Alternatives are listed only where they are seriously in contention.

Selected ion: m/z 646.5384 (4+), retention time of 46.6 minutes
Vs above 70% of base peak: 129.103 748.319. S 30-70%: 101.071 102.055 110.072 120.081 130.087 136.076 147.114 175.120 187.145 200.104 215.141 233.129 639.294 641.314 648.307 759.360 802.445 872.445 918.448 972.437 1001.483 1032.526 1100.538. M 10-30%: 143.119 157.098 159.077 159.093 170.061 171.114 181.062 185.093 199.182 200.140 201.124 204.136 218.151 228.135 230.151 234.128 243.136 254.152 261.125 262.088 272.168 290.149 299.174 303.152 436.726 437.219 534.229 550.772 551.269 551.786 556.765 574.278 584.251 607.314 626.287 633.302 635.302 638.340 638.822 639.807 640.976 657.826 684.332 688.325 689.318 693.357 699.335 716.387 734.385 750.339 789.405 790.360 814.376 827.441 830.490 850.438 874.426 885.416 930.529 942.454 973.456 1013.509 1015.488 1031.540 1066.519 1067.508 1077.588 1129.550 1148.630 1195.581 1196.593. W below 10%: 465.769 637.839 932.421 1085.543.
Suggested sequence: KEM(ox)EVDPSNM(ox)NFQELANHFDR, secure
Modified residues: oxidation on M3 and oxidation on M10
Chemical formula: C108H163N31O39S2
Calculated monoisotopic mass: 2582.1166 Da
Mass error: +3.1 ppm
Share of listed intensity explained: 28%
Cleavages seen: 13 of 20
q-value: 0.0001
Source protein: Large ribosomal subunit protein mL53 (MRPL44, P19956)
Location: 64-84
Peak annotations:
* 101.071 = imm Q
* 102.055 = imm E
* 110.072 = imm H
* 120.081 = imm F
* 175.120 = y(1)
* 230.151 = a(2)
* 290.149 = y(2)
* 299.174 = internal LAN
* 436.726 = y(7)^2
* 437.219 = y(3)
* 534.229 = b(4)
* 556.765 = y(9)-NH3^2
* 574.278 = y(4)
* 633.302 = b(5)
* 688.325 = y(5)
* 748.319 = b(6)
* 759.360 = y(6)
* 872.445 = y(7)
* 932.421 = b(8)
* 1001.483 = y(8)
* 1129.550 = y(9)

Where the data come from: This one is from Saccharomyces cerevisiae. Percoll-gradient purified mitochondria from YPGlyA-grown cells, guanidine lysis, acetone precipitation, tryptic digestion; Evosep One with Orbitrap Exploris 480, DDA positive mode; searches include phosphoadenosine (HKSTY) and phosphorylation variable modifications. Conditions of this sample: material: mitochondria; genotype: fmp40 deletion; method: Orbitrap Exploris 480, DDA positive mode. Digested with trypsin. The spectra were recorded with HCD fragmentation.